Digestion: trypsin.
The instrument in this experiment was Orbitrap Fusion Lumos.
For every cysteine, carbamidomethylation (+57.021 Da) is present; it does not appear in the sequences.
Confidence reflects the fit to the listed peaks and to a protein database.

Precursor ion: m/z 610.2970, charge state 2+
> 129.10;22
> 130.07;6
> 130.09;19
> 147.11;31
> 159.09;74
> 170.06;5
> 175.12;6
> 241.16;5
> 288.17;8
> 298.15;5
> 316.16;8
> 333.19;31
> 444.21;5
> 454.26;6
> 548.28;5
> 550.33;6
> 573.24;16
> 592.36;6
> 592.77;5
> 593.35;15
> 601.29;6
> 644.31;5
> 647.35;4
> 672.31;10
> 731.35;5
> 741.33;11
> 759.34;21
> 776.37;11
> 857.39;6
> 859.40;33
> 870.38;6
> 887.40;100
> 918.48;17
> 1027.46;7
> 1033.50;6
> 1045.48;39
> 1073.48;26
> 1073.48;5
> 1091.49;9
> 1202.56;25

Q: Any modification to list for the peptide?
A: Nope.

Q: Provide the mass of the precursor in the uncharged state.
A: The calculation (m/z − 1.00728) × 2 returns 1218.579 Da.

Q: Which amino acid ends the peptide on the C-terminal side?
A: Lysine, K.

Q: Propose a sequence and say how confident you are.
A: WDRDVSQWK
Assignment confidence: almost certain, 99%
Close rivals: nothing close

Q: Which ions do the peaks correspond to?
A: 129.10: y1-H2O+, 130.09: y1-NH3+, 147.11: y1+, 159.09: imm W, 316.16: y2-NH3+, 333.19: y2+, 548.28: y4+, 573.24: b4+, 601.29: p-H2O++, 644.31: a5+, 647.35: y5+, 672.31: b5+, 731.35: a6+, 741.33: b6-H2O+, 759.34: b6+, 859.40: a7+, 870.38: b7-NH3+, 887.40: b7+, 918.48: y7+, 1033.50: y8+, 1045.48: a8+, 1073.48: b8+